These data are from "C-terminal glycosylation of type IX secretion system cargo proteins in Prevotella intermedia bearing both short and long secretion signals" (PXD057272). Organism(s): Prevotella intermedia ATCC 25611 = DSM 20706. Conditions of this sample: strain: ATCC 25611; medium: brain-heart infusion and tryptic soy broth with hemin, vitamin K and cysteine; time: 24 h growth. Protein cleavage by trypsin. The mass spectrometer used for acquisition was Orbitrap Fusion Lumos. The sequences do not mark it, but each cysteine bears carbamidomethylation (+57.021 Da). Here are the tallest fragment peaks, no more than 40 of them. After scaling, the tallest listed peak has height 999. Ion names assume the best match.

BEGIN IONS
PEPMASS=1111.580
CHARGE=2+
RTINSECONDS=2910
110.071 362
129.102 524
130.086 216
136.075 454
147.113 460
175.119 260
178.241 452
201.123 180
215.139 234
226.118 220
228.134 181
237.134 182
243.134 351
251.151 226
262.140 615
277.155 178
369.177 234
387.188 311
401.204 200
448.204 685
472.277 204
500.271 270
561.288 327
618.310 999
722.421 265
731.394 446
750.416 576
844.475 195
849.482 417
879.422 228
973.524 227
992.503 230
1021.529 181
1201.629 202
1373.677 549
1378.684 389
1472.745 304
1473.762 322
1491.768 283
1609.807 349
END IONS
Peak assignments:
147.113	y1+ +K
262.140	y2+ +D
448.204	y4+ +GE
561.288	y5+ +L
618.310	y6+ +G
731.394	y7+ +L
844.475	y8+ +L
973.524	y9+ +E
1201.629	y11+ +EV
1373.677	y13+ +GD
1472.745	y14+ +V
1609.807	y15+ +H
243.134	b2+ +IE
401.204	b4+ +TG
500.271	b5+ +V
750.416	b7+ +IH
849.482	b8+ +V
1021.529	b10+ +GD
1378.684	b13+ +EVE
1491.768	b14+ +L
129.102	y1-H2O+
130.086	y1-NH3+
1473.762	b14-H2O+
215.139	a2+
472.277	a5+
722.421	a7+
228.134	GLG internal
237.134	HV internal
251.151	IH internal
387.188	ETGV internal
110.071	imm. H
Putative IDs:
#1 IETGVIHVGDEVELLGLGEDK | 0.99
Modified residues: none | Monoisotopic mass: 2221.1478 Da | Intensity explained: 82% | Bonds covered: 15 of 20 | Source protein: Elongation factor Tu (tuf, A0A2G9IHV0) | Protein positions: 233-253 | Residues the ladder does not order: I1-E2, T3-G4, G9-D10, E11-V12, G18-E19